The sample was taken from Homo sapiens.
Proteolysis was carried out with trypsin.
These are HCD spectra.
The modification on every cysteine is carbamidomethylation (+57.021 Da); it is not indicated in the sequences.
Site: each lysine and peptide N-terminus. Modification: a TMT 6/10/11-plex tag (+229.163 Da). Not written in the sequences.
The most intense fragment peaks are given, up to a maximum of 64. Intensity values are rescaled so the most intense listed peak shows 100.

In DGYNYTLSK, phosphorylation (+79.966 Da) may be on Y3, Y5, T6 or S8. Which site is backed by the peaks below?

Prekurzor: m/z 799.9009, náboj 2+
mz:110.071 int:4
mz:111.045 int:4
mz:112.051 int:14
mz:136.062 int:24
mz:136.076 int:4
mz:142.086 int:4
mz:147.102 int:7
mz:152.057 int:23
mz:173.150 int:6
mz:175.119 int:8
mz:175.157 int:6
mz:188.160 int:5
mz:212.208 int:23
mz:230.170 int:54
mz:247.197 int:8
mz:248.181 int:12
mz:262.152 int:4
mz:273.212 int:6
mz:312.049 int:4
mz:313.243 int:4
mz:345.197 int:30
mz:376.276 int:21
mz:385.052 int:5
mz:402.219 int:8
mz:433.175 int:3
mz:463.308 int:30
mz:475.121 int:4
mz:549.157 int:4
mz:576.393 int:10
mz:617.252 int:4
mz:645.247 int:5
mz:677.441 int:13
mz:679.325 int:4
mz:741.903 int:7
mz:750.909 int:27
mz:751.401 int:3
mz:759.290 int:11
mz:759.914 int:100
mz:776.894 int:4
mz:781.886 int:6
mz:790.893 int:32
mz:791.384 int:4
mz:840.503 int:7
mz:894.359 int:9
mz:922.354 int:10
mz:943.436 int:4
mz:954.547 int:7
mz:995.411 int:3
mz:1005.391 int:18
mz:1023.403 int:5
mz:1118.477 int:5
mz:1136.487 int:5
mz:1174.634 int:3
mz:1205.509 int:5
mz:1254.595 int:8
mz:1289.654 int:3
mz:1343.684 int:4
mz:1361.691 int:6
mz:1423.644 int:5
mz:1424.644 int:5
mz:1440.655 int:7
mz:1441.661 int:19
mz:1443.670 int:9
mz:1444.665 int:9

The site turns out to be Y3: DGY[Phospho]NYTLSK. ion(s): b4 at 759.290, y5 at 840.503 and y6 at 954.547 | fits: Y3 | does not fit: Y5. For y4 at 677.441, b4 at 759.290 and b5 at 922.354, Y3 gives a match and placement on T6 gives none. A fit to y2 at 463.308, y4 at 677.441 and b4 at 759.290 is obtained with Y3 and not with S8.

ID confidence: 0.99
What each peak is:
intact tag: 230.170
prec-H2O++: 790.893
y2: 463.308
b1: 345.197
prec-H3PO4++: 750.909
y1: 376.276
b6-H2O: 1005.391
y4: 677.441
b4: 759.290
b5: 922.354
y3: 576.393
a5: 894.359
b2: 402.219
y8: 1254.595
y6: 954.547
y5: 840.503
b6: 1023.403
b3: 645.247
b8-H2O: 1205.509
b7: 1136.487
b7-H2O: 1118.477
prec-NH3++: 791.384
Y immonium: 136.076
a3: 617.252
a6: 995.411